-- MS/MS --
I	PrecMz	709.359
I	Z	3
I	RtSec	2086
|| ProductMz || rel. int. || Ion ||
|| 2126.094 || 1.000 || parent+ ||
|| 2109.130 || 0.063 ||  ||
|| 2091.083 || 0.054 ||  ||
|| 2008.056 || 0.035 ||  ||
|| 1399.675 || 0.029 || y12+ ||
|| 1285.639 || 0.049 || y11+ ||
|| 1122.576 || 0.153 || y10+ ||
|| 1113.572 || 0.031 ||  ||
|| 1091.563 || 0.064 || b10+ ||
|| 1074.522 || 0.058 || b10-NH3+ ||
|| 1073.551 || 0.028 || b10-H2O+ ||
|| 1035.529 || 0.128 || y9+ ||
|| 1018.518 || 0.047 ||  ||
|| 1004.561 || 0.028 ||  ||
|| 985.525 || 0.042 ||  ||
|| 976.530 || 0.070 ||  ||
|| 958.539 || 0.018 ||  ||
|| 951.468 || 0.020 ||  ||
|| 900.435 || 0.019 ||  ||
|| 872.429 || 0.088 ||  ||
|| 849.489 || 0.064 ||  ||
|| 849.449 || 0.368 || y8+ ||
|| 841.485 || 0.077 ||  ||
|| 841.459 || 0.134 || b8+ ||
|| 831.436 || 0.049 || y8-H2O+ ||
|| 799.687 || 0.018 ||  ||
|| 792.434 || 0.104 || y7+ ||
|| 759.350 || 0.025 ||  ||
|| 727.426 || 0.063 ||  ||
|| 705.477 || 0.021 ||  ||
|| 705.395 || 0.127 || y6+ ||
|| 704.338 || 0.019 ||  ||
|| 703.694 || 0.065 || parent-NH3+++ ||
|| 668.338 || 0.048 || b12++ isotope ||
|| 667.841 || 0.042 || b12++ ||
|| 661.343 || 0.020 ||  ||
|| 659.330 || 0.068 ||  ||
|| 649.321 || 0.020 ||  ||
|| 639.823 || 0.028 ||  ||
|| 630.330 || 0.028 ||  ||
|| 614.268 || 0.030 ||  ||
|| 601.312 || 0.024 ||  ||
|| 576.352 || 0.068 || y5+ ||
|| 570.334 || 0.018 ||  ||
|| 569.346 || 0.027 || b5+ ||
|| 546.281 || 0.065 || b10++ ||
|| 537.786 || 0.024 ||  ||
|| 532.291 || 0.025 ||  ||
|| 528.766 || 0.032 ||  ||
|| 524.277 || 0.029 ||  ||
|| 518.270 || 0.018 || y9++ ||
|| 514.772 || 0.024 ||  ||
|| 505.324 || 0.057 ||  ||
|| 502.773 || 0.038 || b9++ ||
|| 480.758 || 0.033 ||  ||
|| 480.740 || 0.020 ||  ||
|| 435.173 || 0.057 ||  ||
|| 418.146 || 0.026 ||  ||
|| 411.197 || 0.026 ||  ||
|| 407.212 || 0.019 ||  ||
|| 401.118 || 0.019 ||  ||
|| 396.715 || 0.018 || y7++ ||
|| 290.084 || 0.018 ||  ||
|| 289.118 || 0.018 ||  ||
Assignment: ALRLDTGNYSWGSEATTRK (high, 99%)
Mods: none
Molecular formula: C91H144N28O31
Source protein: Small ribosomal subunit protein eS8z (RPS8A, Q93VG5)
Position in protein: 58-76
Organism: Arabidopsis thaliana
Residues the ladder does not order: A1-D5, T6-G7, A15-K19

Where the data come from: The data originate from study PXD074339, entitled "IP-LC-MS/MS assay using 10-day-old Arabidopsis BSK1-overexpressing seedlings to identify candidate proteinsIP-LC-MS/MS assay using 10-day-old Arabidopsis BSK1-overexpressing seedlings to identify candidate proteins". This sample is of Arabidopsis thaliana origin. The sample: material: seedlings; time: 10 days; extract: anti-GFP immunoprecipitation. Enzymatic digestion was performed using trypsin. Measured on timsTOF Pro (CID).